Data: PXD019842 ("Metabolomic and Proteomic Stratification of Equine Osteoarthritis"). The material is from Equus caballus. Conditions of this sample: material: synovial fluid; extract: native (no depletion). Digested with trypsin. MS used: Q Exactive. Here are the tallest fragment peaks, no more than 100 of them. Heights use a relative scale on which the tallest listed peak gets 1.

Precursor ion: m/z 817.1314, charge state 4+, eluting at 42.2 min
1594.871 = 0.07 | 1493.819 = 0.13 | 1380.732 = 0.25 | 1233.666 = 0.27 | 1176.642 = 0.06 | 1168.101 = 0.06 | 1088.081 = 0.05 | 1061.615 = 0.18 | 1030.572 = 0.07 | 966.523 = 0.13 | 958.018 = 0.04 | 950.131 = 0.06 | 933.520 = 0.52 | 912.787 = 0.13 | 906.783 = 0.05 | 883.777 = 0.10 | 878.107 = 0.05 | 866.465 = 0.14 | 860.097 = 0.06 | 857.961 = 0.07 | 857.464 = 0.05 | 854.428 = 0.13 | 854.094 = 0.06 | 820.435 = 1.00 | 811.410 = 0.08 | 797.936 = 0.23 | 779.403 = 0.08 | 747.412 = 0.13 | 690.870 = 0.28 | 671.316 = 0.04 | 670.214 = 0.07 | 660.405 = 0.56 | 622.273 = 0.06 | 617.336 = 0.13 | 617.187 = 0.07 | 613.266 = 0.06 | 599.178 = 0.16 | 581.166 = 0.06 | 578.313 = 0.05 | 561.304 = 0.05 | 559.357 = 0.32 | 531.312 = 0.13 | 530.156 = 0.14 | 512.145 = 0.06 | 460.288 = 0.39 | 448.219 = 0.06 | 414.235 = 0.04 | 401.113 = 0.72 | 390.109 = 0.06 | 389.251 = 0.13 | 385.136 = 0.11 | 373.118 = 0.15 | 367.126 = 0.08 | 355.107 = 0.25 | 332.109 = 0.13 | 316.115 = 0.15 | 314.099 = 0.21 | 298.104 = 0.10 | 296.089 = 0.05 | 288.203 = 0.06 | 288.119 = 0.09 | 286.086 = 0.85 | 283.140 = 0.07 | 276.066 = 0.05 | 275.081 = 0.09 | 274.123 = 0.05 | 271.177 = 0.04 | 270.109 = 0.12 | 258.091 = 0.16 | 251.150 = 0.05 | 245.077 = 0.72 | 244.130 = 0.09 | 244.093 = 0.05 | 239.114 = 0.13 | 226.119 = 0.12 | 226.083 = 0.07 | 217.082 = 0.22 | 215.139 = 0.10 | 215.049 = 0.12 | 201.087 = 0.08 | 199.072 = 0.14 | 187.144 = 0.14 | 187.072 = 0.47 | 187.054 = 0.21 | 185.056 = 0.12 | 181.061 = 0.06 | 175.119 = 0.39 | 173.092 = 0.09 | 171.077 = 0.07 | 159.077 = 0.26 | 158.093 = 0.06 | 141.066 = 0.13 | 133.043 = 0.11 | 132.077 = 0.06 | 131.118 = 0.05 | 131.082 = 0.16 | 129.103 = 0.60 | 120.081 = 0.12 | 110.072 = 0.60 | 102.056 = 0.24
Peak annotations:
- y1, 175.119
- y2, 288.203
- y3, 389.251
- y4, 460.288
- y5, 559.357
- y6, 660.405
- y7, 820.435
- y8, 933.520
- y9, 1061.615
- y9++, 531.312
- y10, 1176.642
- y11, 1233.666
- y11++, 617.336
- y12, 1380.732
- y12++, 690.870
- y13, 1493.819
- y13++, 747.412
- y14, 1594.871
- y14++, 797.936
- y15++, 866.465
- y17++, 966.523
- y18++, 1030.572
- y19++, 1088.081
- y20++, 1168.101
- y22+++, 860.097
- y23+++, 883.777
- y24+++, 912.787
- b2, 215.049
- b3, 286.086
- b4, 401.113
- b5, 530.156
- b6, 617.187
- y1-NH3, 158.093
- y2-NH3, 271.177
- y15-H2O++, 857.464
- y17-NH3++, 958.018
- b5-H2O, 512.145
- b6-H2O, 599.178
- b7-H2O, 670.214
- a2, 187.054
- a3, 258.091
- a4, 373.118
- internal SA-CO, 131.082
- internal SA-H2O, 141.066
- internal SA, 159.077
- internal AT, 173.092
- internal AD, 187.072
- internal TL-CO, 187.144
- internal ES-H2O, 199.072
- internal AE, 201.087
- internal TL, 215.139
- internal ES, 217.082
- internal EN-H2O, 226.083
- internal HT, 239.114
- internal EN, 244.093
- internal DK, 244.130
- internal DE, 245.077
- internal LH, 251.150
- internal ESA-H2O, 270.109
- internal LC(cam), 274.123
- internal NC(cam), 275.081
- internal C(cam)D, 276.066
- internal ESA, 288.119
- internal ADE-H2O, 298.104
- internal DES-H2O, 314.099
- internal ADE, 316.115
- internal DES, 332.109
- internal NC(cam)D, 390.109
- internal GDKL, 414.235
- internal FGDK, 448.219
- imm E, 102.056
- imm H, 110.072
- imm F, 120.081
- imm C(cam), 133.043
- y15-H2O++ M+1, 857.961
Best match: C(pyrocam)AADESAENC(cam)DKSLHTLFGDKLC(cam)TVATLR [75%]